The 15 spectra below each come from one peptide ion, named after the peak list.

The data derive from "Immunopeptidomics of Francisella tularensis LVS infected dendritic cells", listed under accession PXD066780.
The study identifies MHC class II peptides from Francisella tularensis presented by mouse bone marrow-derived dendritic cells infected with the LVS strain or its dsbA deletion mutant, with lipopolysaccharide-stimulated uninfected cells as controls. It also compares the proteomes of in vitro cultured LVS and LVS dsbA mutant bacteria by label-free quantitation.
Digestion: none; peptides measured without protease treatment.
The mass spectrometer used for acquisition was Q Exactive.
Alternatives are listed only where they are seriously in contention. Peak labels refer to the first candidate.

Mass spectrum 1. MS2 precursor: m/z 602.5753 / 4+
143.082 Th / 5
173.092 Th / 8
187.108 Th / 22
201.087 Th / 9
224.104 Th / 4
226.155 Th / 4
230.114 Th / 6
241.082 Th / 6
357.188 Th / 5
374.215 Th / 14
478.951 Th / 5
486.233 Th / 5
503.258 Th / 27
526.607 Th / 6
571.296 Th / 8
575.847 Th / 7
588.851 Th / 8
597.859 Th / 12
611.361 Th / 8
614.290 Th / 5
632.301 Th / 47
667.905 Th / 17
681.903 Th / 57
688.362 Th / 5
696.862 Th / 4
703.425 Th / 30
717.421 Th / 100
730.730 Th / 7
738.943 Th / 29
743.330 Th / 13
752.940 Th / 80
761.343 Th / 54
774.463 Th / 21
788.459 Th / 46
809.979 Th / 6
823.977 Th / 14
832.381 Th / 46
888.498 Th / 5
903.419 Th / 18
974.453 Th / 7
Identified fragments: 374.215: y3 +RQA; 503.258: y4 +E; 632.301: y5 +E; 761.343: y6 +E; 832.381: y7 +A; 903.419: y8 +A; 974.453: y9 +A; 571.296: y17^3; 597.859: b12^2; 681.903: b14^2 +PA; 717.421: b15^2 +A; 752.940: b16^2 +A; 788.459: b17^2 +A; 823.977: b18^2 +A; 888.498: b19^2 +E; 730.730: b22^3 +EER; 201.087: y2-17; 357.188: y3-17; 486.233: y4-17; 614.290: y5-18; 743.330: y6-18; 588.851: b12-18^2; 143.082: internal AA; 173.092: internal AT
Ranked matches:
#1 (ac)-AVAGAKRRAVATPAAAAAEEERQA, probability 0.85
Precursor mass error: -0.3 ppm
From protein: Large neutral amino acids transporter small subunit 1 (Slc7a5, Q9Z127)
Protein's organism: Mus musculus
Stretches of unproven order: A1-R7, R8-T12, P13-A14, Q23-A24

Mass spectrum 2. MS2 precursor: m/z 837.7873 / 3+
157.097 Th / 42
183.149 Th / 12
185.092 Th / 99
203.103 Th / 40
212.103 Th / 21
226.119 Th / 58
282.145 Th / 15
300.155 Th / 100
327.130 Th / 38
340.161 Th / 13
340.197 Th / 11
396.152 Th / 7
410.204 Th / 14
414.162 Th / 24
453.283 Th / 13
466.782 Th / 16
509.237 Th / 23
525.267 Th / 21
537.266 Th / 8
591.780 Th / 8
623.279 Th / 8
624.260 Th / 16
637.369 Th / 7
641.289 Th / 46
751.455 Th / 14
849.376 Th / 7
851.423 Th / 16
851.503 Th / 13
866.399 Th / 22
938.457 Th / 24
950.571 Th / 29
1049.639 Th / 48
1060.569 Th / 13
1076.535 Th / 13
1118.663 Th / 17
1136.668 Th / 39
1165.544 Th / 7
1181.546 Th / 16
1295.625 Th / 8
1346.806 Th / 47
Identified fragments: 203.103: y2 +SP; 300.155: y3 +P; 525.267: y5 +PQ; 1165.544: y11; 453.283: b4; 851.503: b8; 950.571: b9 +V; 1049.639: b10 +V; 1136.668: b11 +S; 1346.806: b13 +PL; 185.092: y2-18; 282.145: y3-18; 410.204: y4-18; 466.782: b9-18^2; 1118.663: b11-18; 183.149: a2; 212.103: internal PN; 226.119: internal PQ; 327.130: internal PND; 340.161: internal NPQ; 340.197: internal PNK; 414.162: internal PNDS; 537.266: internal PLPND; 637.369: internal PNKPTV; 641.289: internal PNDSIN
Ranked matches:
#1 LPNKPTVTVVSPLPNDSINPQPSP, probability 0.90
Precursor mass error: +0.8 ppm
From protein: Protein EVI2B (Evi2b, Q8VD58)
Protein's organism: Mus musculus
Stretches of unproven order: L1-K4, P5-T8, P12-L13, P14-N19, P20-Q21, S23-P24

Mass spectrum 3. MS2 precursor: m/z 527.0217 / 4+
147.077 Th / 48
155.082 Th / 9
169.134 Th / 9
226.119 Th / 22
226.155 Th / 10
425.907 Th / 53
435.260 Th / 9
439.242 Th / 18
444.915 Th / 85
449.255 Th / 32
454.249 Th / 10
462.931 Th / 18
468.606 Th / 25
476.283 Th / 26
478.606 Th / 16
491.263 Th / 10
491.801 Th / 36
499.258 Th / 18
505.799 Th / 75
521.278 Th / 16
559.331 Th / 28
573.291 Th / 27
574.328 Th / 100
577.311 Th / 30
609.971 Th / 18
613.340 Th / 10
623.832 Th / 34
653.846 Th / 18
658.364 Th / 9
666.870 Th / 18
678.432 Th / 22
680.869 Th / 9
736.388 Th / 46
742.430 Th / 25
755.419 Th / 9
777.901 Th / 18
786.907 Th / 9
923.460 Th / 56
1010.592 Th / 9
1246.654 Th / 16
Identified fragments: 147.077: y2 +AG; 755.419: b7; 1246.654: b11; 623.832: b11^2; 736.388: b13^2 +PQ; 491.263: b13^3; 786.907: b14^2 +T; 923.460: b17^2 +TDG; 777.901: b14-18^2
Ranked matches:
#1 ADQRKGVKYEAPQTTDGLAG, probability 0.90
Precursor mass error: +1.3 ppm
From protein: Target of Myb1 membrane trafficking protein (Tom1, O88746)
Protein's organism: Mus musculus
Stretches of unproven order: A1-V7, K8-A11, P12-Q13, T15-G17, A19-G20

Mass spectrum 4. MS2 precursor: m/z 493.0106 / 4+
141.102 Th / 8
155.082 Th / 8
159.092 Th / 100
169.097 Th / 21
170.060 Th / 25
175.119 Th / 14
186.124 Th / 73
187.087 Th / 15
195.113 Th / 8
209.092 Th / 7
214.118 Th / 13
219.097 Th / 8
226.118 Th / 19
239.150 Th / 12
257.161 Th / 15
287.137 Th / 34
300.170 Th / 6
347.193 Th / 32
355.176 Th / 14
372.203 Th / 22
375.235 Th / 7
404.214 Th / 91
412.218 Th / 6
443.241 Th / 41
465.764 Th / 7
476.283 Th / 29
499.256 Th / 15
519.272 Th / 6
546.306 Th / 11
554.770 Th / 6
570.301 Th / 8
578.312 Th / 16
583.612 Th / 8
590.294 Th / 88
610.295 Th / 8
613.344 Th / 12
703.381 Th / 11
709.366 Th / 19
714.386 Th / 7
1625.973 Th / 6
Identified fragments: 219.097: y2 +AE; 347.193: y3 +K; 404.214: y4 +G; 590.294: y5 +W; 703.381: y6 +L; 214.118: b2 +VN; 546.306: b5 +KGF; 709.366: b6 +Y; 519.272: b9^2 +KEA; 287.137: y5-17^2; 186.124: a2; 257.161: internal GKA; 300.170: internal LW; 372.203: internal WGK; 443.241: internal WGKA; 159.092: imm W
Ranked matches:
#1 VNKGFYKEATQLWGKAE, probability 0.99
Precursor mass error: +1.4 ppm
From protein: Retinoid-inducible serine carboxypeptidase (Scpep1, Q920A5)
Protein's organism: Mus musculus
Stretches of unproven order: V1-N2, K3-F5, K7-A9, T10-Q11, A16-E17

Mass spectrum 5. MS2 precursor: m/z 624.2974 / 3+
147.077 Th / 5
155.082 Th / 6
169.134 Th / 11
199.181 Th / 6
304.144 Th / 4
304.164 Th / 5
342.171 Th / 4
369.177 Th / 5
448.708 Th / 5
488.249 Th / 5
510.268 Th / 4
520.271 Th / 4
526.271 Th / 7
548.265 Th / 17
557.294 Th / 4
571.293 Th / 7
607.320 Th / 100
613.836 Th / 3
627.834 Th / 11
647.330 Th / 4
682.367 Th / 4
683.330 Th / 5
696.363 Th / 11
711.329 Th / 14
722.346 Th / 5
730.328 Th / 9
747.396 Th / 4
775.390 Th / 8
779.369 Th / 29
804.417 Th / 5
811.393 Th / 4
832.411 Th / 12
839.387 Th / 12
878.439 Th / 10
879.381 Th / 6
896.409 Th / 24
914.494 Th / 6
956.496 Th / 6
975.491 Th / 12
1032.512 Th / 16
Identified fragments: 510.268: y4; 607.320: y5 +P; 304.164: y5^2; 722.346: y6 +D; 779.369: y7 +G; 878.439: y8 +V; 975.491: y9 +P; 488.249: y9^2; 1032.512: y10 +G; 304.144: b2 +M(ox)R; 548.265: b4 +PF; 711.329: b5 +Y; 839.387: b6 +Q; 896.409: b7 +G; 448.708: b7^2; 647.330: b5-64; 775.390: b6-64; 832.411: b7-64; 879.381: b7-17; 520.271: a4; 683.330: a5; 811.393: a6; 155.082: internal GP; 369.177: internal PVGD
Ranked matches:
#1 M(ox)RPFYQGPVGDPATYR, probability 0.90
Precursor mass error: -6.9 ppm
From protein: Matrix metalloproteinase-25 (Mmp25, Q3U435)
Protein's organism: Mus musculus
Stretches of unproven order: M1-R2, P3-F4, A13-R16

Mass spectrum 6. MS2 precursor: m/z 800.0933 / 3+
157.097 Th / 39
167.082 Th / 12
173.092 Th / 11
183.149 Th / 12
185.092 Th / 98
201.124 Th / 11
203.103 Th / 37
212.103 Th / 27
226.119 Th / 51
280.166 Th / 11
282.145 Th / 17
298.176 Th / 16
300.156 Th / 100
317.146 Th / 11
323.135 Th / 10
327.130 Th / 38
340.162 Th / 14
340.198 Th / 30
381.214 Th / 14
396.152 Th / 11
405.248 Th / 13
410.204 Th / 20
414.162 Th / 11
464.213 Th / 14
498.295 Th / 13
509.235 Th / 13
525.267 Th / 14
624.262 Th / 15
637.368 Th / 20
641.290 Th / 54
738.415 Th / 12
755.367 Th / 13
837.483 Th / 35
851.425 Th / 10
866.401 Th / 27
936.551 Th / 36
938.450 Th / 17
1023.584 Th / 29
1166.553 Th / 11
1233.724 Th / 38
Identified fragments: 203.103: y2 +SP; 300.156: y3 +P; 525.267: y5 +PQ; 212.103: b2 +PN; 340.198: b3 +K; 637.368: b6 +PTV; 738.415: b7 +T; 837.483: b8 +V; 936.551: b9 +V; 1023.584: b10 +S; 1233.724: b12 +PL; 185.092: y2-18; 282.145: y3-18; 410.204: y4-18; 201.124: internal TV; 226.119: internal PQ; 280.166: internal PTV-18; 298.176: internal PTV; 327.130: internal PND; 340.162: internal NPQ; 414.162: internal PNDS; 498.295: internal PTVTV; 641.290: internal PNDSIN
Ranked matches:
#1 PNKPTVTVVSPLPNDSINPQPSP, probability 0.99
Precursor mass error: +1.7 ppm
From protein: Protein EVI2B (Evi2b, Q8VD58)
Protein's organism: Mus musculus
Stretches of unproven order: P1-N2, P4-V6, P11-L12, P13-N18, P19-Q20, S22-P23

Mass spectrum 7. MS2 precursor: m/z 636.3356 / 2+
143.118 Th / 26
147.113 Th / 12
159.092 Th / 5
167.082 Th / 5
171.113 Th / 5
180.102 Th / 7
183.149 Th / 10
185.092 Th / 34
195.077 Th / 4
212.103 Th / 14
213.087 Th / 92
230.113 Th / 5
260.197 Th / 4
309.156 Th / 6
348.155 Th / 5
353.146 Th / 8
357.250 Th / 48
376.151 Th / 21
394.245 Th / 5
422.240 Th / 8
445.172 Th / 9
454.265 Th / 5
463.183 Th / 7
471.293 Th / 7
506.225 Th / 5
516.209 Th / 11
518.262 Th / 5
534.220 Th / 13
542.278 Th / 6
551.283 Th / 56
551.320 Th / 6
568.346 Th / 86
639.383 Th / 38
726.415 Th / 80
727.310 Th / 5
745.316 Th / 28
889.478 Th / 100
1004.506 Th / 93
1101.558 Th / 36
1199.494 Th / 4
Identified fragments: 147.113: y1 +K; 260.197: y2 +I; 357.250: y3 +P; 471.293: y4 +N; 568.346: y5 +P; 639.383: y6 +A; 726.415: y7 +S; 889.478: y8 +Y; 1004.506: y9 +D; 1101.558: y10 +P; 551.283: y10^2; 171.113: b2 +GL; 454.265: y4-17; 551.320: y5-17; 542.278: y10-18^2; 143.118: a2; 185.092: internal PD-28; 212.103: internal PN; 213.087: internal PD; 309.156: internal PNP; 376.151: internal PDY; 422.240: internal PNPI; 463.183: internal PDYS; 534.220: internal PDYSA
Ranked matches:
#1 GLPDYSAPNPIK, probability 0.99
Precursor mass error: +0.7 ppm
From protein: Extracellular sulfatase Sulf-2 (Sulf2, Q8CFG0)
Protein's organism: Mus musculus
Stretches of unproven order: G1-L2

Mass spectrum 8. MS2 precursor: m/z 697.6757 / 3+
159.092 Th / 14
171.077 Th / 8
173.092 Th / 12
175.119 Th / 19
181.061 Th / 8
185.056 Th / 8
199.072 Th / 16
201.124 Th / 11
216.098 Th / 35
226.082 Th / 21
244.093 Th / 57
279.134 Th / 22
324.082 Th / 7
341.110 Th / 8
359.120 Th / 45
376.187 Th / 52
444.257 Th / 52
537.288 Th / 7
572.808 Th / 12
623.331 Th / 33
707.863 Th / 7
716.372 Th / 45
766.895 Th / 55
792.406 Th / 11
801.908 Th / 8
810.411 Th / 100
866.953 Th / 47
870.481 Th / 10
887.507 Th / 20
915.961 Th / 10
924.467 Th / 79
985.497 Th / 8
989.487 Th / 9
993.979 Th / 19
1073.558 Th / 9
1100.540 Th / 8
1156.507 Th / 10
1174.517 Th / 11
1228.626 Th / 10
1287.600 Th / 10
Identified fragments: 175.119: y1 +R; 887.507: y8; 444.257: y8^2; 537.288: y10^2 +AD; 572.808: y11^2 +A; 623.331: y12^2 +T; 716.372: y13^2 +W; 766.895: y14^2 +T; 810.411: y15^2 +S; 866.953: y16^2 +L; 924.467: y17^2 +D; 244.093: b2 +NE; 359.120: b3 +D; 870.481: y8-17; 1228.626: y12-17; 707.863: y13-17^2; 915.961: y17-17^2; 226.082: b2-18; 341.110: b3-18; 216.098: a2; 173.092: internal TA; 201.124: internal LS; 159.092: imm W
Ranked matches:
#1 NEDLSTWTAADAAAEITRR, probability 0.99
Precursor mass error: +1.2 ppm
From protein: Histocompatibility 2, M region locus 2 (H2-M2, Q6W9L1)
Protein's organism: Mus musculus
Stretches of unproven order: N1-E2, A10-D11, A12-R18

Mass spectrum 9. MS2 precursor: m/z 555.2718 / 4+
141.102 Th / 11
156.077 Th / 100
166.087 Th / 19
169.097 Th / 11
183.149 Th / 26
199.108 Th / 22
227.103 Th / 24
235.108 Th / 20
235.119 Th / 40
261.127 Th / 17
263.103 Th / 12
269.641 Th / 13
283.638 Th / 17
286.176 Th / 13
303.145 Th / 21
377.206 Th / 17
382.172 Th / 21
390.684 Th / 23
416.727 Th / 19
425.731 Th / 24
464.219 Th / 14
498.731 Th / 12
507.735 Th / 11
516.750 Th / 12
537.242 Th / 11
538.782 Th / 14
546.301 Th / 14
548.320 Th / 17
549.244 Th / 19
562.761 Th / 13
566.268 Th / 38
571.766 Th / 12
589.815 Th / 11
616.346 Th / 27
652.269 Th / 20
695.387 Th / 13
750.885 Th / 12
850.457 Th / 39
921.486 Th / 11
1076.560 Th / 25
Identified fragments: 156.077: y1 +H; 303.145: y2 +F; 616.346: y5 +TVL; 377.206: y6^2 +H; 850.457: y7 +P; 425.731: y7^2; 1076.560: y9 +PE; 538.782: y9^2; 566.268: b5; 283.638: b5^2; 390.684: b7^2 +VD; 464.219: b8^2 +F; 507.735: b9^2 +S; 571.766: b10^2 +Q; 416.727: y7-18^2; 169.097: b2-17; 549.244: b5-17; 382.172: b7-17^2; 498.731: b9-18^2; 562.761: b10-18^2; 199.108: internal PE-28; 227.103: internal PE; 235.108: internal FS; 235.119: internal PH; 263.103: internal DF; 548.320: internal PHTVL; 695.387: internal PHTVLF
Ranked matches:
#1 KGQDHVDFSQPEPHTVLFH, probability 0.99
Precursor mass error: -1.0 ppm
From protein: Semaphorin-7A (Sema7a, Q9QUR8)
Protein's organism: Mus musculus
Stretches of unproven order: K1-H5, V6-D7, P11-E12, T15-L17

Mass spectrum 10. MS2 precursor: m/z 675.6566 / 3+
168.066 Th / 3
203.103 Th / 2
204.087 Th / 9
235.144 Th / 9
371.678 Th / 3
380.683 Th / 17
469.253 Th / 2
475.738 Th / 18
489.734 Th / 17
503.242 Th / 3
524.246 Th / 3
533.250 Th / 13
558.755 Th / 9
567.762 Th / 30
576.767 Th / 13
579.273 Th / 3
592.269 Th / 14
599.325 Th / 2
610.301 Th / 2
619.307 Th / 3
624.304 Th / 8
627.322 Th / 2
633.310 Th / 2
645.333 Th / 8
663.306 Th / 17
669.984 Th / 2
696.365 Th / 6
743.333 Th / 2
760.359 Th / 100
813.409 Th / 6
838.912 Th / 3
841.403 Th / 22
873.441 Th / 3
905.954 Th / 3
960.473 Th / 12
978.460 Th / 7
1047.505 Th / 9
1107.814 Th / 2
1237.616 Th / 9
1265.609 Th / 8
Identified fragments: 592.269: y6; 663.306: y7 +A; 760.359: y8 +P; 380.683: y8^2; 873.441: y9 +L; 960.473: y10 +S; 1047.505: y11 +S; 579.273: b4; 841.403: b6 +VY; 978.460: b7 +H; 489.734: b7^2; 533.250: b8^2 +S; 576.767: b9^2 +S; 1265.609: b10 +L; 633.310: b10^2; 743.333: y8-17; 371.678: y8-18^2; 524.246: b8-18^2; 567.762: b9-18^2; 624.304: b10-18^2; 235.144: a2; 813.409: a6; 1237.616: a10; 669.984: p-17^3; 469.253: internal PASGR
Ranked matches:
#1 YVC(cam)RVYHSSLPASGRSAD, probability 0.90
Precursor mass error: -2.7 ppm
From protein: Tapasin (Tapbp, Q9R233)
Protein's organism: Mus musculus
Stretches of unproven order: Y1-R4, V5-Y6, S13-D18

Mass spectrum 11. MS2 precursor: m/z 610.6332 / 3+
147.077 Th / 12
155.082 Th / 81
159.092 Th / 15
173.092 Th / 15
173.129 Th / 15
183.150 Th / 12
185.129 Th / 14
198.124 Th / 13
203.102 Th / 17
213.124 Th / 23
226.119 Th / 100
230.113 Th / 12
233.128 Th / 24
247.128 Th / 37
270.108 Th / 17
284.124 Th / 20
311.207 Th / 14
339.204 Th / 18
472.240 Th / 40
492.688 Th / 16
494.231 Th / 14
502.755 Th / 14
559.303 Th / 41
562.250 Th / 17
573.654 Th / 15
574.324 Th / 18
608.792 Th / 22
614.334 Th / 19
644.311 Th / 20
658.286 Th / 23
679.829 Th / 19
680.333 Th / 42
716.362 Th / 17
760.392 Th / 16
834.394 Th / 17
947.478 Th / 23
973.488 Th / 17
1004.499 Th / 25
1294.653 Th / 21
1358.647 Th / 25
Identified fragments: 247.128: y2 +LD; 472.240: y5 +PGA; 185.129: b2 +IA; 559.303: b5 +RM(ox)A; 947.478: b8 +PYQ; 1004.499: b9 +G; 502.755: b9^2; 608.792: b11^2 +PD; 644.311: b12^2 +A; 1358.647: b13 +A; 679.829: b13^2; 1294.653: b13-64; 226.119: internal APG; 270.108: internal GPD; 284.124: internal PDA; 339.204: internal PGAL; 658.286: internal PYQGPD
Ranked matches:
#1 IARM(ox)APYQGPDAAPGALD, probability 0.90
Precursor mass error: -0.0 ppm
From protein: Alpha-actinin-4 (Actn4, P57780)
Protein's organism: Mus musculus
Stretches of unproven order: I1-A2, R3-A5, P6-Q8, P10-D11, P14-A16, L17-D18

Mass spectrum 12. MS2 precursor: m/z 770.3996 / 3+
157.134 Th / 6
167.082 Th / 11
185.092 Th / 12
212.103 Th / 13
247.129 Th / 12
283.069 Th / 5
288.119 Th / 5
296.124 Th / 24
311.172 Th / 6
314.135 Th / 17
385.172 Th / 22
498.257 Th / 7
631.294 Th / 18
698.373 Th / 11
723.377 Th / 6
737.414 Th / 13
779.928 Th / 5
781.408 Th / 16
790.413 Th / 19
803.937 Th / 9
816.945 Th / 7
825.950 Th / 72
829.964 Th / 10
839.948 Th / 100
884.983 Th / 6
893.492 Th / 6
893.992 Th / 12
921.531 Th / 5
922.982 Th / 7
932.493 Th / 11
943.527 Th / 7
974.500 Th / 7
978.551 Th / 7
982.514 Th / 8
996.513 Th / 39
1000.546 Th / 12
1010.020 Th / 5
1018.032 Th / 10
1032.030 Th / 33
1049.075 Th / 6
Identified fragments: 247.129: y2 +LD; 631.294: y6; 723.377: b7; 698.373: b13^2; 790.413: b15^2 +PS; 839.948: b16^2 +V; 996.513: b19^2 +PSE; 1032.030: b20^2 +A; 781.408: b15-18^2; 922.982: b18-18^2; 167.082: internal PS-18; 185.092: internal PS; 288.119: internal SEA; 296.124: internal PSE-18; 314.135: internal PSE; 385.172: internal PSEA; 498.257: internal PSEAL
Ranked matches:
#1 TPARAPETRSQVTPSVPSEALD, probability 0.90
Precursor mass error: +4.8 ppm
Stretches of unproven order: T1-E7, T8-T13, P14-S15, P17-E19, L21-D22

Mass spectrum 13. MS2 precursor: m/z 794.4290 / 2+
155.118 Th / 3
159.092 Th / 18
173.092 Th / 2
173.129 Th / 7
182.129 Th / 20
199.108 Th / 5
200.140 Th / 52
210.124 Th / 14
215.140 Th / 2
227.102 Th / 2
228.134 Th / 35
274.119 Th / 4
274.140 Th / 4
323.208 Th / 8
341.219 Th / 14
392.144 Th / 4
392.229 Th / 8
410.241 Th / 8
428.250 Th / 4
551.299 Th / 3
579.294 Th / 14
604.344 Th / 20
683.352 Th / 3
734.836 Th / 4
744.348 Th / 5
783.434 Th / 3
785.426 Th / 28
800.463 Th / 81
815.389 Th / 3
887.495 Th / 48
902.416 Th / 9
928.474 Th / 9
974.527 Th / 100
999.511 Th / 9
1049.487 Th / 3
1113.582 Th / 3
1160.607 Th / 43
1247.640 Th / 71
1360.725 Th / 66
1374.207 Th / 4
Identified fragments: 604.344: y6; 800.463: y8 +PV; 887.495: y9 +S; 974.527: y10 +S; 1160.607: y11 +W; 1247.640: y12 +S; 1360.725: y13 +L; 228.134: b2 +QV; 341.219: b3 +L; 428.250: b4 +S; 783.434: y8-17; 210.124: b2-18; 323.208: b3-18; 410.241: b4-18; 683.352: b6-18; 200.140: a2; 785.426: p-18^2; 215.140: internal TL; 274.119: internal SW; 159.092: imm W
Ranked matches:
#1 QVLSWSSPVGSRTLA, probability 0.99
Precursor mass error: +1.1 ppm
Stretches of unproven order: Q1-V2, P8-V9, G10-A15

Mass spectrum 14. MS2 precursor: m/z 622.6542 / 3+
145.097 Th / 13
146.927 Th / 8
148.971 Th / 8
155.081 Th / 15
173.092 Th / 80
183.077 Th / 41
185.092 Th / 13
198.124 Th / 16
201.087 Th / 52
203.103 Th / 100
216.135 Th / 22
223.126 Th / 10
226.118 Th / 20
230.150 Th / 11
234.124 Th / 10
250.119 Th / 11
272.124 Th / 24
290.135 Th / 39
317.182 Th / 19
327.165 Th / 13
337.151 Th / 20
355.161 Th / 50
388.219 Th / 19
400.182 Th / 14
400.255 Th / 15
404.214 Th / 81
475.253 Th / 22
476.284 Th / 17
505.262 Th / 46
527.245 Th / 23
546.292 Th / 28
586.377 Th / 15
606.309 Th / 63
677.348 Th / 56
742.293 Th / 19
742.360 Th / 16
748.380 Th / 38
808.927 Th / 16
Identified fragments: 203.103: y2 +PS; 290.135: y3 +S; 505.262: y5 +SK; 606.309: y6 +T; 677.348: y7 +A; 748.380: y8 +A; 201.087: b2 +EA; 272.124: b3 +A; 185.092: y2-18; 183.077: b2-18; 355.161: b4-18; 527.245: b6-18; 173.092: a2; 198.124: internal SK-18; 216.135: internal SK; 230.150: internal TK; 317.182: internal TSK; 388.219: internal ATSK; 400.255: internal ATKV; 404.214: internal TSKS
Ranked matches:
#1 EAATATKVTASSAATSKSPS, probability 0.90
Precursor mass error: +1.6 ppm
From protein: Calpastatin (Cast, P51125)
Protein's organism: Mus musculus
Stretches of unproven order: E1-A2, T4-S12, S16-K17, P19-S20

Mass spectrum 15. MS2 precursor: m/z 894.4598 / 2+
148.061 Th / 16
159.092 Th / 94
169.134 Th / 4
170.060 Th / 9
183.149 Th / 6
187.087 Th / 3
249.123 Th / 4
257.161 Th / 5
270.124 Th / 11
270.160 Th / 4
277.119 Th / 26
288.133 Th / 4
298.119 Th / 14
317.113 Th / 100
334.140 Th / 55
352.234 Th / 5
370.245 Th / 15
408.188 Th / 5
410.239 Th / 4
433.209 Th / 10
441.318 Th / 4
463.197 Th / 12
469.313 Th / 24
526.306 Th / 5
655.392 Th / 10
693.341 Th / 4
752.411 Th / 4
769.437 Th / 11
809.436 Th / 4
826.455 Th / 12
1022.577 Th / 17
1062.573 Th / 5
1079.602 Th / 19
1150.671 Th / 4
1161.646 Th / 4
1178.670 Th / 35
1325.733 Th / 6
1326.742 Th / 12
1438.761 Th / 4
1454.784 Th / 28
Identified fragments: 148.061: y1 +E; 334.140: y2 +W; 257.161: b2 +KQ; 370.245: b3 +I; 469.313: b4 +V; 655.392: b5 +W; 769.437: b6 +N; 826.455: b7 +G; 1022.577: b9 +PV; 1079.602: b10 +G; 1178.670: b11 +V; 1325.733: b12 +F; 1454.784: b13 +E; 352.234: b3-18; 752.411: b6-17; 809.436: b7-17; 1062.573: b10-17; 1161.646: b11-17; 441.318: a4; 1150.671: a11; 249.123: internal FE-28; 277.119: internal FE; 433.209: internal GVFE; 463.197: internal FEW; 159.092: imm W
Ranked matches:
#1 KQIVWNGPVGVFEWE, probability 0.99
Precursor mass error: +0.4 ppm
From protein: Phosphoglycerate kinase 1 (Pgk1, P09411)
Protein's organism: Mus musculus
Stretches of unproven order: K1-Q2, P8-V9